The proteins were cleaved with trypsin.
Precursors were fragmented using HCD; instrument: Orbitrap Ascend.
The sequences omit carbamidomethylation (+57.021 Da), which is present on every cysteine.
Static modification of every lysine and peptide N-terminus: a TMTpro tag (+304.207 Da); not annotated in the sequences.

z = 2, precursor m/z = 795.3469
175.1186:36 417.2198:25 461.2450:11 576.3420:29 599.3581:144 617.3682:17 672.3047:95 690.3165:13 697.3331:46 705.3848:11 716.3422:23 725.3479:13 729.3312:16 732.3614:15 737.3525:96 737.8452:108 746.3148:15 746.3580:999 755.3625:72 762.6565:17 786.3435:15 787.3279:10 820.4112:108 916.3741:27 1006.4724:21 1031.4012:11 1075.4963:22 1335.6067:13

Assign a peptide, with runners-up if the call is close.
RDEDGES(ph)GGQR - 99%

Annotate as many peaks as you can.
y1+: 175.1186
y4+: 417.2198
b2+: 576.3420
y7-H3PO4+: 672.3047
b3+: 705.3848
prec-H3PO4++: 746.3580
prec-H2O++: 786.3435
y8-H3PO4+: 787.3279
b4+: 820.4112
y9-H3PO4+: 916.3741
b6+: 1006.4724
y10-H3PO4+: 1031.4012
b7-H3PO4+: 1075.4963

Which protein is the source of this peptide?
Band 4.1-like protein 1 (EPB41L1, Q9H4G0), residues 455 to 465.

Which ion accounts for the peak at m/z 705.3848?
The ion b3+ gives the peak at m/z 705.3848; it corresponds to the first 3 residues (RDE), charge 1+.

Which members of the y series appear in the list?
y1 and y4.